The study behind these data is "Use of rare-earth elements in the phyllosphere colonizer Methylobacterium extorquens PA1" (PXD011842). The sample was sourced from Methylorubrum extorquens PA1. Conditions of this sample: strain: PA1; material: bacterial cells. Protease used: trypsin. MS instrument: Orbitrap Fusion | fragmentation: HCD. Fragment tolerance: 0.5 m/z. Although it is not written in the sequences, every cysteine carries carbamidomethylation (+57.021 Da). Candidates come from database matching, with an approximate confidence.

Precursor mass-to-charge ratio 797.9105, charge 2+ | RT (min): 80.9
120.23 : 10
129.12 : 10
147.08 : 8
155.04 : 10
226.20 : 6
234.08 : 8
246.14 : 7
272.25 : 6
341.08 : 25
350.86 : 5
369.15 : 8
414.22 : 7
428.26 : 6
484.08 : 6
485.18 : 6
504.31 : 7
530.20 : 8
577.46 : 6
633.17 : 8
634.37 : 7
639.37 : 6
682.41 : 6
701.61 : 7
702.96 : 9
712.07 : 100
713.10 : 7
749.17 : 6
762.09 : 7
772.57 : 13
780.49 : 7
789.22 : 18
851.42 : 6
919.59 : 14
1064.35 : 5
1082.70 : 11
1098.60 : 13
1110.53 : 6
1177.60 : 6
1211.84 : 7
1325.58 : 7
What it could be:
1. ATPGADYFAEAAAIVK | 99%
Modified residues: none | Precursor mass error: +1.6 ppm | Cleavages seen: 8 of 15
Interpreted peaks: 712.07: y14++ | 789.22: precursor-H2O++ | 919.59: y9 | 772.57: y8 | 1082.70: y10 | 120.23: immonium F | 129.12: y1-H2O | 155.04: b2-H2O | 702.96: y14-H2O++ | 147.08: y1 | 701.61: y7 | 1325.58: y13 | 246.14: y2